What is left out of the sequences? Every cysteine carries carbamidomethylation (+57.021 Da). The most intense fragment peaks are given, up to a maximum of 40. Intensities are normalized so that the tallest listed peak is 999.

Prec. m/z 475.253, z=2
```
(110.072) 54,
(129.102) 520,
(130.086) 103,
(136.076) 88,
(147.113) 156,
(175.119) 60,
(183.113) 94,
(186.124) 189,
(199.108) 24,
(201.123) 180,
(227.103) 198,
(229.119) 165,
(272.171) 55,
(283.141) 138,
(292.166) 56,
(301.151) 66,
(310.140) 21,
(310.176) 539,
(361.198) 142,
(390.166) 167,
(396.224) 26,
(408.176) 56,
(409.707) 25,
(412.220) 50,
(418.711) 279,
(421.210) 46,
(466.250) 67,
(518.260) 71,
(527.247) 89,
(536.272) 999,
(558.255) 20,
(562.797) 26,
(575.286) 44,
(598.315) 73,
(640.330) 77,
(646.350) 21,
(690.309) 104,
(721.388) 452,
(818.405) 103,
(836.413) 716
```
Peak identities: 147.11 is y1 | 310.18 is y2 | 536.27 is y4 | 721.39 is y6 | 361.20 is y6²⁺ | 836.41 is y7 | 418.71 is y7²⁺ | 229.12 is b2 | 640.33 is b6 | 129.10 is y1-H2O | 130.09 is y1-NH3 | 292.17 is y2-H2O | 421.21 is y3-H2O | 518.26 is y4-H2O | 646.35 is y5-H2O | 818.41 is y7-H2O | 409.71 is y7-H2O²⁺ | 396.22 is b4-H2O | 199.11 is b4-NH3²⁺ | 201.12 is a2 | 466.25 is prec-H2O²⁺ | 186.12 is internal GK | 227.10 is internal PE | 301.15 is internal DGK | 390.17 is internal PEY | 412.22 is internal GKPE | 136.08 is imm(Y)
Leading candidate: IDGKPEYK
Conf.: 0.99
Next best: none
Molecular formula: C43H68N10O14 | Theoretical neutral mass: 948.4916 Da | Bond coverage: 5 of 7 | Taxon: Homo sapiens | Precursor neutral mass: 948.491 Da

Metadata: Taxon: Homo sapiens. Spectra were acquired by HCD fragmentation.